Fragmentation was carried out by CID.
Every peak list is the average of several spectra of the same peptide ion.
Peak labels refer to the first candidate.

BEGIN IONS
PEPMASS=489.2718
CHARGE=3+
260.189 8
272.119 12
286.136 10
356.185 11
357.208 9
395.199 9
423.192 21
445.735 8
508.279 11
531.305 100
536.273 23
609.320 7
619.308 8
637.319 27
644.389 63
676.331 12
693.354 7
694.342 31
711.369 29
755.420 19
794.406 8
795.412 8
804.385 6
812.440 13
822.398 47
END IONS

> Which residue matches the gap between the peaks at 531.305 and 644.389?
The observed gap, 113.084, agrees with the residue mass of leucine or isoleucine (L/I), 113.084.

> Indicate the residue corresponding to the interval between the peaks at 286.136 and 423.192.
The separation is 137.056, consistent with histidine (H) at residue mass 137.059.

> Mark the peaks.
260.189,y2
531.305,y5
644.389,y6
286.136,b3
423.192,b4
536.273,b5
637.319,b6
694.342,b7
822.398,b8
755.420,y7-NH3
812.440,y8-NH3
619.308,b6-H2O
676.331,b7-H2O
804.385,b8-H2O
395.199,a4
508.279,a5
609.320,a6
794.406,a8
272.119,int(GDV)
356.185,int(GQLG)
795.412,a8+i

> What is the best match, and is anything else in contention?
GDLHLTGQLGDVIK [very high, 99%]